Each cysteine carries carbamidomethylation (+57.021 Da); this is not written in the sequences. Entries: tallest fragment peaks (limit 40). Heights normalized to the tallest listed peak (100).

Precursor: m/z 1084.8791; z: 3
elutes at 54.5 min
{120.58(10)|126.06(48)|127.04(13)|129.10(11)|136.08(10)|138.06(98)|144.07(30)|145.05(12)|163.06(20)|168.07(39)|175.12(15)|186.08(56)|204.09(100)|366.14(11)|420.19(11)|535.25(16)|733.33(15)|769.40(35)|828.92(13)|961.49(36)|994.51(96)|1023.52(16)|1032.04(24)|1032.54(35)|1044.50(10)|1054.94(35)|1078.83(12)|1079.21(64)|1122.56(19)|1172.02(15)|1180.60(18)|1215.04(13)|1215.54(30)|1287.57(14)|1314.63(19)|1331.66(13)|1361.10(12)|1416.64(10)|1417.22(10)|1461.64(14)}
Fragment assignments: [(136.08, "imm Y"), (175.12, "y_1"), (420.19, "b_3"), (769.40, "y_9"), (828.92, "y_17++"), (961.49, "y_20++"), (994.51, "y_11"), (1023.52, "y_22-H2O++"), (1122.56, "y_12"), (1180.60, "y_26++"), (1314.63, "b_14-NH3"), (1331.66, "b_14"), (1417.22, "y_31++")]
Likeliest peptide: QYQPAPAHPAAGAAPPAPAQTHQPQPPGGASGAR
ID confidence: 0.90
Lower-ranked matches: none
Formula: C142H214N46O43 | Calculated mass: 3251.5973 Da | Error: +5.6 ppm | Bonds covered: 8 of 33 | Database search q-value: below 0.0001 | Observed mass: 3251.615 Da | Order taken from the database: Q1-Q3, P4-H8, P9-A14, P15-A17, P18-H22, P24-Q25, P26-A33

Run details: This one is from Bombyx mori. enzyme=trypsin. Precursors were fragmented using HCD; instrument: Q Exactive HF.